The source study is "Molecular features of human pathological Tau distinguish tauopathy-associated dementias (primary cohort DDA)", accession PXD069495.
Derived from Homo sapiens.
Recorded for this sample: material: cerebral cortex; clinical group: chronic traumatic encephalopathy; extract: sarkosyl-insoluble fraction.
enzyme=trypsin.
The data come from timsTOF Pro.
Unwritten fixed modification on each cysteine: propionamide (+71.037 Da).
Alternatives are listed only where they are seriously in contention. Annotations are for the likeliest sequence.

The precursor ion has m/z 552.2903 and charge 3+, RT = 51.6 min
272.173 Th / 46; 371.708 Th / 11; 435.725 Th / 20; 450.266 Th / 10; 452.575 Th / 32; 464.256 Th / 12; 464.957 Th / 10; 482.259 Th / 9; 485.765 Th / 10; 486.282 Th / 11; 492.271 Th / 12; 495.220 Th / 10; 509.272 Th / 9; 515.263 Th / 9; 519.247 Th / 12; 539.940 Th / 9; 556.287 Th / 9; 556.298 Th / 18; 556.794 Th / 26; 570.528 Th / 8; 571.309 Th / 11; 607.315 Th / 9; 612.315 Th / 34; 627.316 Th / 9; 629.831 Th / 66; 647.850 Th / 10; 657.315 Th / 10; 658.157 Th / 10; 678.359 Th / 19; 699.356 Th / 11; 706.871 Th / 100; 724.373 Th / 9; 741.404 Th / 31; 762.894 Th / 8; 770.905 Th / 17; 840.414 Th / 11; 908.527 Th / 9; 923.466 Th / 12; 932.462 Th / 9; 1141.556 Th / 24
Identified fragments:
* 272.173 = y2
* 741.404 = y6
* 435.725 = y7++
* 492.271 = y8++
* 556.298 = y9++
* 629.831 = y10++
* 678.359 = y11++
* 452.575 = y11+++
* 706.871 = y12++
* 627.316 = y5-NH3
* 724.373 = y6-NH3
First choice: EIGPFQLEPSREPR
Confidence: almost certain, 99%
Mods: none
Backbone bonds with an ion: 8 of 13
Protein: Rabenosyn-5 (RBSN, Q9H1K0)
Location: 553-566
Measured neutral mass: 1653.849 Da
Residues whose order the peaks leave open: E1-I2, P9-E12, P13-R14